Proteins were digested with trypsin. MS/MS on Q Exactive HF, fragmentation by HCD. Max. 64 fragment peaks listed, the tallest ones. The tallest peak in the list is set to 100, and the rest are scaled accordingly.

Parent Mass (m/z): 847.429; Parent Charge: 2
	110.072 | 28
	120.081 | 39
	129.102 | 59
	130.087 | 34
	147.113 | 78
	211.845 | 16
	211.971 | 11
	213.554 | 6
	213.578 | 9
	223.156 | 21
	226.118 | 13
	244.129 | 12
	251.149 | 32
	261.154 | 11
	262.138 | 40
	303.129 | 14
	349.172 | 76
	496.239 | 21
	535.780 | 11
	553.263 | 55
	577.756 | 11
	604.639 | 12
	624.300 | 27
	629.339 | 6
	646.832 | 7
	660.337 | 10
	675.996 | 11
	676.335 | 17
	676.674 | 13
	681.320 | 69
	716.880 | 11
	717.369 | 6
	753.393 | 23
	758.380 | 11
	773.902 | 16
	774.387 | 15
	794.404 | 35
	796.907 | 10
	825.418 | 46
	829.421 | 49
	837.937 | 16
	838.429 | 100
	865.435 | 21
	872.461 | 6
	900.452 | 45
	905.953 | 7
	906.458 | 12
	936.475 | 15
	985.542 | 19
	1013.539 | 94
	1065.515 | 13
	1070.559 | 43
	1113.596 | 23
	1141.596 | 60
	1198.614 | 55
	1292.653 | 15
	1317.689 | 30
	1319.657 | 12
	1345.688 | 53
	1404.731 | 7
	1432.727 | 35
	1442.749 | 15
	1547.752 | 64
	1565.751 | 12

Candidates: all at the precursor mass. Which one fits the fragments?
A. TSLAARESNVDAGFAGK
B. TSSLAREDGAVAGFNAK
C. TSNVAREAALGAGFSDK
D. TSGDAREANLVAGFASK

Choice C, TSNVAREAALGAGFSDK. Matched b and y ions stand at 5 for A, 5 for B, 29 for C and 5 for D.

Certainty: 99%
Peak assignments:
y1	147.113
y2	262.138
y3	349.172
y4	496.239
y5	553.263
y6	624.300
y7	681.320
y8	794.404
y9	865.435
y10	936.475
y11	1065.515
y13	1292.653
y13++	646.832
y15++	753.393
y16++	796.907
b3	303.129
b6	629.339
b7	758.380
b8	829.421
b9	900.452
b10	1013.539
b11	1070.559
b11++	535.780
b12	1141.596
b13	1198.614
b14	1345.688
b15	1432.727
b16	1547.752
b16++	774.387
y1-H2O	129.102
y1-NH3	130.087
y2-H2O	244.129
a9	872.461
a10	985.542
a12	1113.596
a14	1317.689
a15	1404.731
precursor-H2O++	838.429
immonium F	120.081